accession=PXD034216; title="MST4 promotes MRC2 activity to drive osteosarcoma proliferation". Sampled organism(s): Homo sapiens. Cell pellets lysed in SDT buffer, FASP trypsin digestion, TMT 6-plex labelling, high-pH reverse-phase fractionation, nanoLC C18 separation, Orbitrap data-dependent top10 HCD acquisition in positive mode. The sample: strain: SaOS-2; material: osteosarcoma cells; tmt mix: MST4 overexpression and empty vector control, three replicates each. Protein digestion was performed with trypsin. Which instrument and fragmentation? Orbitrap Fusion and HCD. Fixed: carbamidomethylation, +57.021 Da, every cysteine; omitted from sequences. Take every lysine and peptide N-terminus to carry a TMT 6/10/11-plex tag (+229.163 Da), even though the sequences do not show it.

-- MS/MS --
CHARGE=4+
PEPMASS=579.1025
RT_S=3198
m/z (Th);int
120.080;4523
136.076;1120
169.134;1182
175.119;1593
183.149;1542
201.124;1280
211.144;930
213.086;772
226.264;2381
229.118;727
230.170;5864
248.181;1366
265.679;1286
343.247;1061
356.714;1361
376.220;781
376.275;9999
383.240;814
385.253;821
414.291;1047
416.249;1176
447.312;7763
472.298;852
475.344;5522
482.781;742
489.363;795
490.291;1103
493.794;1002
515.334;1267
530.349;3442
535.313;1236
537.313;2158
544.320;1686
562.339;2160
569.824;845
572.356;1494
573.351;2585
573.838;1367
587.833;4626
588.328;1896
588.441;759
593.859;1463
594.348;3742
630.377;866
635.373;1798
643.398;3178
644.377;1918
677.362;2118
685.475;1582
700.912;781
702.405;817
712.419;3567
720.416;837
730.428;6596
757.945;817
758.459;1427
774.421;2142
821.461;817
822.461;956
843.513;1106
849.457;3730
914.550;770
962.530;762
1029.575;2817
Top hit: RESVLTATSILNNPIVK
Estimated probability: 99%
Monoisotopic mass: 2312.3833 Da; Error: -1.0 ppm; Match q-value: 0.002; Source protein: DBIRD complex subunit ZNF326 (ZNF326, Q5BKZ1); Protein positions: 443-459; Protein's organism: Homo sapiens; Order taken from the database: R1-A7, P14-I15
Fragment ions: 230.170 intact tag; 343.247 y4(2+); 376.275 y1; 475.344 y2; 493.794 b7(2+); 535.313 b8-18(2+); 544.320 b8(2+); 587.833 b9(2+); 635.373 b10-18(2+); 644.377 b10(2+); 685.475 y4; 700.912 b11(2+); 757.945 b12(2+)